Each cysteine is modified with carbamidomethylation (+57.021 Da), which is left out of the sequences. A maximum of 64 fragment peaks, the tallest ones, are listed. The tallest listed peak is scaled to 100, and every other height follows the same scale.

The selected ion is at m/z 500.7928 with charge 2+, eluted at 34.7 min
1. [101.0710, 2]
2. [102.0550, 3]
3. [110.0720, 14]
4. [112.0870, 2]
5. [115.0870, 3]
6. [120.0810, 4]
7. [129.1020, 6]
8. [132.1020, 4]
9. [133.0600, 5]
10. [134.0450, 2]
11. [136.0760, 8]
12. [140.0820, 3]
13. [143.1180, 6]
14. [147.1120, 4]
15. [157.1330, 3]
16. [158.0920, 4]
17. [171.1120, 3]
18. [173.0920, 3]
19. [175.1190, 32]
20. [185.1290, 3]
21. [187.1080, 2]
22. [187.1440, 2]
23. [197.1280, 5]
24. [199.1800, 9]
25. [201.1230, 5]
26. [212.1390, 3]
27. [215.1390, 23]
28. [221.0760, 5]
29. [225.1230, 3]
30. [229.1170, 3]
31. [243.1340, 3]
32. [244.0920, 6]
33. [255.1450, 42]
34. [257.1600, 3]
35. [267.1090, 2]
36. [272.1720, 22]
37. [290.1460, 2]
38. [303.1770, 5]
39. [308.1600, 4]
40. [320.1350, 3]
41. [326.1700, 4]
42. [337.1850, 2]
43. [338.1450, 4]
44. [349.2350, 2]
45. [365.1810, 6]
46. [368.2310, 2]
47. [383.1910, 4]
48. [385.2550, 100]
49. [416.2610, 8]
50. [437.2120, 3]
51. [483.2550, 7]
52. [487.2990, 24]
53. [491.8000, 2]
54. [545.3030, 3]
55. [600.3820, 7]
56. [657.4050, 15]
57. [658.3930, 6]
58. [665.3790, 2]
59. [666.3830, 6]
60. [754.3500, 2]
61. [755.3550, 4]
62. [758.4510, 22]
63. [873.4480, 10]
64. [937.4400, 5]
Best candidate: ELTGLALQR
Estimated confidence: 0.99
Chemical formula: C43H77N13O14 | Backbone bonds with an ion: 7 of 8 | From protein: Pup deamidase/depupylase (dop, P9WNU9) | Location: 311-319
Annotation:
101.07,imm Q
102.06,a(1)
112.09,imm R-NH3
158.09,y(1)-NH3
175.12,y(1)
215.14,a(2)
225.12,b(2)-H2O
243.13,b(2)
303.18,y(2)
326.17,b(3)-H2O
383.19,b(4)-H2O
416.26,y(3)
487.30,y(4)
600.38,y(5)
657.41,y(6)
758.45,y(7)

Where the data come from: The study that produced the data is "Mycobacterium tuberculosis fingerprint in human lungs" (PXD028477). Species in the dataset: Homo sapiens and Mycobacterium tuberculosis H37Rv. Digestion of the proteins employed trypsin. The spectra were recorded on Q Exactive HF-X.